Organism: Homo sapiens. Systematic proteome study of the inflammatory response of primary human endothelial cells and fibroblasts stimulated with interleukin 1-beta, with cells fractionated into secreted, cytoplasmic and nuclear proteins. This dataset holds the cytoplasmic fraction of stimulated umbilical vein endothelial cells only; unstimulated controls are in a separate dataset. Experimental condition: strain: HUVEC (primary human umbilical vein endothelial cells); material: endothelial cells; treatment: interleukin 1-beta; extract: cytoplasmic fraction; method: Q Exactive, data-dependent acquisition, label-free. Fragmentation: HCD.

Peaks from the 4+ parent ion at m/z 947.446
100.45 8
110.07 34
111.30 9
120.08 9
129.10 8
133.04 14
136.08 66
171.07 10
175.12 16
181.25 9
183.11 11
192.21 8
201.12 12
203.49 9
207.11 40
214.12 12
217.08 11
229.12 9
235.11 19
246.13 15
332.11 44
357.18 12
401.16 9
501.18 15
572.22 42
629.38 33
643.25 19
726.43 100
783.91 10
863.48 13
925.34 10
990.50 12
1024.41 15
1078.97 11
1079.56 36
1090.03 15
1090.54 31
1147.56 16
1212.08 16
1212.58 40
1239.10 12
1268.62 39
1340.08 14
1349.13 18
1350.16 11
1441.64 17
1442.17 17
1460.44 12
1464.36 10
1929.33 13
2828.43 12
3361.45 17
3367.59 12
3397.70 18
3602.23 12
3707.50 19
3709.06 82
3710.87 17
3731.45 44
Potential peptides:
1. AYTDDLGAVGGAC(+57.02)LEDEASALRLDEDSEHPPMILR | fairly confident
Mods: carbamidomethylation on C13 | Molecular formula: C159H252N44O59S2 | Source protein: WD repeat domain phosphoinositide-interacting protein 2 (WIPI2, Q9Y4P8) | Organism: Homo sapiens | Precursor neutral mass: 3785.755 Da
Marked peaks: 175.12 [y1]; 629.38 [y5]; 726.43 [y6]; 863.48 [y7]; 1079.56 [y9]; 1090.03 [y19^2]; 1147.56 [y20^2]; 1212.08 [y21^2]; 1268.62 [y22^2]; 235.11 [b2]; 207.11 [a2]; 214.12 [int. VGG]; 332.11 [int. TDD]; 357.18 [int. DLGA]; 401.16 [int. DDLG]; 110.07 [H immonium]; 133.04 [C(cam) immonium]; 136.08 [Y immonium]; 1090.54 [y19^2+i]; 1212.58 [y21^2+i]